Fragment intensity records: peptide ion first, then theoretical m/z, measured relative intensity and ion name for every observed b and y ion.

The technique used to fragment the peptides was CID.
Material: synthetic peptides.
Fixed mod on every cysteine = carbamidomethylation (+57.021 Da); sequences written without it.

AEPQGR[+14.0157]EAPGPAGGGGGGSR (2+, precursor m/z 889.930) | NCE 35
376.19; 10 [y4] | 547.26; 40 [y7] | 604.28; 30 [y8] | 648.82; 10 [y15^2] | 653.34; 10 [b6] | 772.37; 90 [y10] | 782.38; 90 [b7] | 789.89; 1000 [y18^2]
829.39; 20 [y11] | 853.42; 70 [b8] | 854.41; 10 [y19^2] | 926.44; 220 [y12] | 997.48; 110 [y13] | 1007.49; 20 [b10] | 1126.52; 70 [y14] | 1175.58; 30 [b12]
1289.62; 10 [b14] | 1346.64; 10 [b15] | 1403.67; 10 [b16] | 1604.74; 10 [b19]

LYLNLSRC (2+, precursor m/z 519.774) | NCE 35
179.05; 120 [y1] | 268.14; 20 [y4^2] | 277.15; 560 [b2] | 325.16; 40 [y5^2] | 335.15; 150 [y2] | 381.70; 120 [y6^2] | 390.24; 190 [b3] | 422.18; 610 [y3]
430.75; 50 [b7^2] | 463.23; 200 [y7^2] | 504.28; 440 [b4] | 535.27; 230 [y4] | 617.37; 190 [b5] | 649.31; 550 [y5] | 704.40; 60 [b6] | 762.39; 1000 [y6]
860.50; 300 [b7] | 925.46; 60 [y7]

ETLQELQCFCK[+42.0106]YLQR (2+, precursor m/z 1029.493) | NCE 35
303.18; 80 [y2] | 416.26; 320 [y3] | 472.24; 40 [b4] | 579.32; 570 [y4] | 601.28; 80 [b5] | 672.81; 10 [y9^2] | 714.37; 150 [b6] | 729.36; 30 [y10^2]
749.43; 380 [y5] | 793.88; 20 [y11^2] | 842.43; 190 [b7] | 857.91; 250 [y12^2] | 909.46; 610 [y6] | 914.45; 220 [y13^2] | 964.97; 10 [y14^2] | 1002.46; 120 [b8]
1056.53; 450 [y7] | 1149.52; 120 [b9] | 1216.56; 1000 [y8] | 1309.56; 100 [b10] | 1344.62; 780 [y9] | 1457.70; 330 [y10] | 1479.66; 190 [b11] | 1586.75; 200 [y11]
1642.72; 150 [b12] | 1714.80; 10 [y12] | 1755.81; 110 [b13] | 1883.87; 90 [b14]

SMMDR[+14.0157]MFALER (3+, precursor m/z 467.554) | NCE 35
175.12; 20 [y1] | 219.08; 100 [b2] | 304.16; 30 [y2] | 318.14; 40 [b5^2] | 350.12; 10 [b3] | 383.66; 30 [b6^2] | 417.25; 110 [y3] | 457.19; 100 [b7^2]
488.28; 140 [y4] | 492.71; 60 [b8^2] | 526.27; 160 [y8^2] | 549.25; 30 [b9^2] | 591.79; 1000 [y9^2] | 635.26; 70 [b5] | 657.31; 30 [y10^2] | 766.30; 30 [b6]

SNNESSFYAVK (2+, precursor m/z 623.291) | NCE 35
202.08; 130 [b2] | 246.18; 90 [y2] | 314.18; 20 [y5^2] | 316.13; 50 [b3] | 317.22; 200 [y3] | 401.21; 70 [y7^2] | 445.17; 350 [b4] | 480.28; 240 [y4]
522.75; 170 [y9^2] | 532.20; 100 [b5] | 579.77; 120 [y10^2] | 627.35; 10 [y5] | 714.38; 340 [y6] | 766.30; 40 [b7] | 801.41; 1000 [y7] | 929.36; 50 [b8]
930.46; 320 [y8] | 1000.40; 60 [b9] | 1044.50; 410 [y9] | 1099.47; 230 [b10]

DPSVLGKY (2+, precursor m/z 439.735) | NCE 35
182.08; 170 [y1] | 213.09; 170 [b2] | 240.64; 20 [y4^2] | 300.12; 120 [b3] | 310.18; 50 [y2] | 333.69; 50 [y6^2] | 349.20; 50 [b7^2] | 367.20; 520 [y3]
382.22; 250 [y7^2] | 399.19; 150 [b4] | 480.28; 1000 [y4] | 512.27; 370 [b5] | 569.29; 80 [b6] | 579.35; 170 [y5] | 666.38; 270 [y6] | 697.39; 250 [b7]

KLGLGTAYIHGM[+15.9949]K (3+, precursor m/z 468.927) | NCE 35
147.11; 20 [y1] | 235.16; 10 [b5^2] | 242.19; 40 [b2] | 244.62; 90 [y4^2] | 285.68; 10 [b6^2] | 294.15; 50 [y2] | 299.21; 10 [b3] | 301.16; 70 [y5^2]
321.20; 10 [b7^2] | 351.17; 200 [y3] | 382.69; 100 [y6^2] | 402.73; 60 [b8^2] | 412.29; 90 [b4] | 418.21; 60 [y7^2] | 488.23; 290 [y4] | 497.24; 130 [y9^2]
527.81; 100 [b10^2] | 553.79; 80 [y10^2] | 556.32; 30 [b11^2] | 570.36; 40 [b6] | 582.30; 610 [y11^2] | 601.31; 150 [y5] | 629.83; 140 [b12^2] | 638.84; 1000 [y12^2]
641.40; 130 [b7] | 764.38; 90 [y6] | 804.46; 130 [b8] | 835.41; 40 [y7] | 917.55; 50 [b9] | 993.48; 20 [y9]

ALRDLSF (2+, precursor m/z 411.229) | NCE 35
166.09; 111 [y1] | 185.13; 44 [b2] | 228.63; 89 [b4^2] | 253.12; 711 [y2] | 328.69; 111 [b6^2] | 341.23; 111 [b3] | 366.20; 111 [y3] | 375.71; 111 [y6^2]
456.26; 133 [b4] | 569.34; 1000 [b5] | 637.33; 244 [y5] | 656.37; 44 [b6] | 750.41; 44 [y6]

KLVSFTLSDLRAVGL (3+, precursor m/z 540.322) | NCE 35
189.12; 130 [y2] | 288.19; 10 [y3] | 341.25; 10 [b3] | 359.23; 20 [y4] | 395.25; 10 [b7^2] | 415.74; 50 [y8^2] | 438.76; 30 [b8^2] | 472.28; 10 [y9^2]
496.28; 60 [b9^2] | 515.33; 40 [y5] | 628.41; 30 [y6] | 630.87; 50 [b11^2] | 666.39; 60 [b12^2] | 676.40; 20 [b6] | 715.92; 1000 [b13^2] | 743.44; 50 [y7]
744.43; 140 [b14^2] | 789.49; 20 [b7] | 830.47; 30 [y8]

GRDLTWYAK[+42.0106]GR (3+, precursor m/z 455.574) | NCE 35
175.12; 10 [y1] | 201.63; 50 [y3^2] | 232.14; 230 [y2] | 237.15; 140 [y4^2] | 272.15; 30 [b5^2] | 318.68; 750 [y5^2] | 365.19; 450 [b6^2] | 402.25; 410 [y3]
411.72; 200 [y6^2] | 442.24; 30 [b4] | 446.72; 1000 [b7^2] | 473.28; 950 [y4] | 482.24; 310 [b8^2] | 543.29; 180 [b5] | 567.29; 380 [b9^2] | 576.30; 40 [y9^2]
595.80; 30 [b10^2] | 636.35; 390 [y5] | 654.35; 10 [y10^2] | 729.37; 290 [b6] | 822.43; 20 [y6] | 892.43; 60 [b7] | 963.47; 10 [b8]

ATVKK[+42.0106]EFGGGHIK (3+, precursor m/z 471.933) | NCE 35
147.11; 60 [y1] | 173.09; 120 [b2] | 199.13; 10 [y3^2] | 227.64; 30 [y4^2] | 256.15; 50 [y5^2] | 260.20; 60 [y2] | 272.16; 40 [b3] | 284.66; 150 [y6^2]
285.68; 50 [b5^2] | 350.21; 120 [b6^2] | 358.20; 340 [y7^2] | 397.26; 10 [y3] | 400.26; 100 [b4] | 422.72; 120 [y8^2] | 423.74; 230 [b7^2] | 452.25; 140 [b8^2]
454.28; 280 [y4] | 507.77; 50 [y9^2] | 509.27; 10 [b10^2] | 511.30; 260 [y5] | 568.32; 710 [y6] | 570.36; 50 [b5] | 571.82; 280 [y10^2] | 577.80; 170 [b11^2]
621.35; 1000 [y11^2] | 634.34; 180 [b12^2] | 671.88; 160 [y12^2] | 699.40; 350 [b6] | 715.39; 180 [y7] | 844.43; 40 [y8] | 846.47; 50 [b7] | 1014.54; 10 [y9]